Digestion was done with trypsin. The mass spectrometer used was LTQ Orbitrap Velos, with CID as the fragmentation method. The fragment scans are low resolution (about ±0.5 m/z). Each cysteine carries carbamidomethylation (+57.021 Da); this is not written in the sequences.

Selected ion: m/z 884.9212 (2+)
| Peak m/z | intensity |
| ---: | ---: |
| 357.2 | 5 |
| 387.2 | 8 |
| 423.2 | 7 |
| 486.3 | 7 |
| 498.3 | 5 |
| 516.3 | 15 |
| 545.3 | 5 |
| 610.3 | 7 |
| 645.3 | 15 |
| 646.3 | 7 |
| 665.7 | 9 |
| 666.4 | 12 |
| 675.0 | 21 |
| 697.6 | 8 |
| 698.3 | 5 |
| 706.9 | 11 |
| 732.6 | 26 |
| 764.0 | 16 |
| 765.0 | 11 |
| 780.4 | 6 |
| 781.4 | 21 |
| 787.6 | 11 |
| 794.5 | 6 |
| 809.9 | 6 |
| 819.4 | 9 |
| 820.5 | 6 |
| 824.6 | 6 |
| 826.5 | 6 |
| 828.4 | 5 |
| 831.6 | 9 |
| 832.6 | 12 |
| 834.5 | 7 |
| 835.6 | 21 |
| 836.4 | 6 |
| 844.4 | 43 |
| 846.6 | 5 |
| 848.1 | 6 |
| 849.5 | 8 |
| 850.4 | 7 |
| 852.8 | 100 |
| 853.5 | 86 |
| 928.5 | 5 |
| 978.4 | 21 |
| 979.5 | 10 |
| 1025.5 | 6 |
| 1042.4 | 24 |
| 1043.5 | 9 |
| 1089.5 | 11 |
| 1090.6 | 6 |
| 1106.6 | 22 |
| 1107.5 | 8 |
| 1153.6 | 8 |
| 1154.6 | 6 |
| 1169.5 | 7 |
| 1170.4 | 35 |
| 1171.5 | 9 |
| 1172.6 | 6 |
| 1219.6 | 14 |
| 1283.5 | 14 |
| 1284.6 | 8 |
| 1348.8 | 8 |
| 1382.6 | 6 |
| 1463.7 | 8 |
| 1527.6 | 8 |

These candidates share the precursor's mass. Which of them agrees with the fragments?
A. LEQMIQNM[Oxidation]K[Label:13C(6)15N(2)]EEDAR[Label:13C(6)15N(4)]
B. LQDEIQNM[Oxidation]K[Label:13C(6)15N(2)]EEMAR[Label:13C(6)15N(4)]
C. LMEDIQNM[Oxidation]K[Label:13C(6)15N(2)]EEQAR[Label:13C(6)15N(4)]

B = LQDEIQNM[Oxidation]K[Label:13C(6)15N(2)]EEMAR[Label:13C(6)15N(4)]. b and y ion matches: 4 for A, 15 for B and 3 for C.

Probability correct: 0.99
Peak identities:
- y3, 387.2
- y4, 516.3
- y5, 645.3
- y6, 781.4
- y7, 928.5
- y8, 1042.4
- y9, 1170.4
- y10, 1283.5
- y11(2+), 706.9
- y12, 1527.6
- y13(2+), 828.4
- b3, 357.2
- b4, 486.3
- b11, 1382.6
- y4-H2O, 498.3
- y8-NH3, 1025.5
- y9-NH3, 1153.6
- y13-H2O(2+), 819.4
- b9-H2O, 1106.6
- y5 isotope, 646.3
- y8 isotope, 1043.5
- y9-NH3 isotope, 1154.6
- y9 isotope, 1171.5
- y10 isotope, 1284.6